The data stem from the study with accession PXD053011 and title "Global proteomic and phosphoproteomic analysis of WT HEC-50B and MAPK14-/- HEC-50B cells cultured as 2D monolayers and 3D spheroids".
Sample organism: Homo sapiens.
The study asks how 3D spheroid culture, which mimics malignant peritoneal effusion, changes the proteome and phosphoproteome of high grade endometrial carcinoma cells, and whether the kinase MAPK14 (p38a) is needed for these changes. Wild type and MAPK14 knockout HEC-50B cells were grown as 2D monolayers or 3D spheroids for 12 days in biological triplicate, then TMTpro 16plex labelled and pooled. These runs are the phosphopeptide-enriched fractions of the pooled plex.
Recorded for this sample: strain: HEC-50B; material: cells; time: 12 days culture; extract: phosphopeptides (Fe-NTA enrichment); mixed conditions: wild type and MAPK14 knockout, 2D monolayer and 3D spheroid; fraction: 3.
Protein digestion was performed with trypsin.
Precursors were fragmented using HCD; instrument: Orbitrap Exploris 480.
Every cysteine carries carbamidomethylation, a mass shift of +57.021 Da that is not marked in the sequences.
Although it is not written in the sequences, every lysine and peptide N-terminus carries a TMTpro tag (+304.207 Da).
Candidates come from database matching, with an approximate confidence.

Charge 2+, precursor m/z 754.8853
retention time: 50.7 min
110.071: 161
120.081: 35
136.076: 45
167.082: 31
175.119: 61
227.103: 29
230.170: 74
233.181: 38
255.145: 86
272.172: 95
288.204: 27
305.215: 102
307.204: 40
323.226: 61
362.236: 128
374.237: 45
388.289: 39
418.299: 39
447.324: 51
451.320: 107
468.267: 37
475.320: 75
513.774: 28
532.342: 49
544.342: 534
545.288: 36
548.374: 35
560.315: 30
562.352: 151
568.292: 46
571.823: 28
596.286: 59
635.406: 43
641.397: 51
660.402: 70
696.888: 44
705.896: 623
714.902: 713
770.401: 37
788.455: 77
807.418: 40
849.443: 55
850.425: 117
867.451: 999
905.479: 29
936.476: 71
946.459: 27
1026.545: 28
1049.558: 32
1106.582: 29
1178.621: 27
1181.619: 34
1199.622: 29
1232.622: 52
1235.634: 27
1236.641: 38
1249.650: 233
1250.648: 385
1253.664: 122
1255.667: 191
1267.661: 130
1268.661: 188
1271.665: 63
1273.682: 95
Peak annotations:
175.119  y1
272.172  y2
545.288  y4
770.401  y6
867.451  y7
362.236  b1
475.320  b2
255.145  y2-NH3
850.425  y7-NH3
936.476  y8-H3PO4
1049.558  y9-H3PO4
544.342  b3-H3PO4
641.397  b4-H3PO4
1026.545  b7-H3PO4
447.324  a2
705.896  prec-H3PO4++
596.286  PPQCL internal
305.215  whole tag
Interpretation: GLS[+79.9663]PPQCLPR (confident, 99%)
Mods: phosphorylation on S3; Formula: C56[13C]7H107N16[15N]2O20PS; Error: +1.2 ppm; Matched intensity: 45%; Backbone bonds with an ion: 7 of 9; Source protein: SAM and SH3 domain-containing protein 1 (SASH1, O94885); Residues: 921-930; Protein's organism: Homo sapiens; Neutral mass: 1507.756 Da